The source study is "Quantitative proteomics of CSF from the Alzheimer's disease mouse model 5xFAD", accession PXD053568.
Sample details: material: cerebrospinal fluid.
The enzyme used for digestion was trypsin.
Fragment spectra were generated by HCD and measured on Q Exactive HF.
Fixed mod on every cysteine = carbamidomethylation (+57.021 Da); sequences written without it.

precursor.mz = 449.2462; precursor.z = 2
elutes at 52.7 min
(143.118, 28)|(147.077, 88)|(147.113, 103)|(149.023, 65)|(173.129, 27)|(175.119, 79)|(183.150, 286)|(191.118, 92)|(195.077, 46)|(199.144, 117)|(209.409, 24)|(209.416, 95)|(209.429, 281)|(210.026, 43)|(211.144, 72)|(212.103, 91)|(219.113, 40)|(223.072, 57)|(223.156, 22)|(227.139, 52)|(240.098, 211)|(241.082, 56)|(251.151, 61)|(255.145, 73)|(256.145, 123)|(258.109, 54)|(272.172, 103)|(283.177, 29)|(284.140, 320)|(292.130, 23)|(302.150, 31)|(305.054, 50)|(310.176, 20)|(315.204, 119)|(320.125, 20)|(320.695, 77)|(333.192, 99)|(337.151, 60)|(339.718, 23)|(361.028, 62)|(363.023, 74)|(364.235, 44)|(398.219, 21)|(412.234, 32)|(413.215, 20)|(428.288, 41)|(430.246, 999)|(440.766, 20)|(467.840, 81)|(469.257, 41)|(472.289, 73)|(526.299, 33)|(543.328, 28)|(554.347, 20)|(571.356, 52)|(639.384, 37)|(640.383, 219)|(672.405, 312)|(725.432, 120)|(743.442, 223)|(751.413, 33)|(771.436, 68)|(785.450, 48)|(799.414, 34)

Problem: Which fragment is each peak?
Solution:
y1: 147.113
y2: 333.192
y3: 430.246
y4: 543.328
y5: 640.383
y5++: 320.695
b2: 258.109
y3-H2O: 412.234
y3-NH3: 413.215
y4-NH3: 526.299
y6-NH3: 751.413
b2-H2O: 240.098
b2-NH3: 241.082
b3-H2O: 337.151

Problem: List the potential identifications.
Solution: EQPIPWK - 99%

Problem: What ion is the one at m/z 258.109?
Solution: Identity of m/z 258.109: b2 - the first 2 residues (EQ), charge 1+.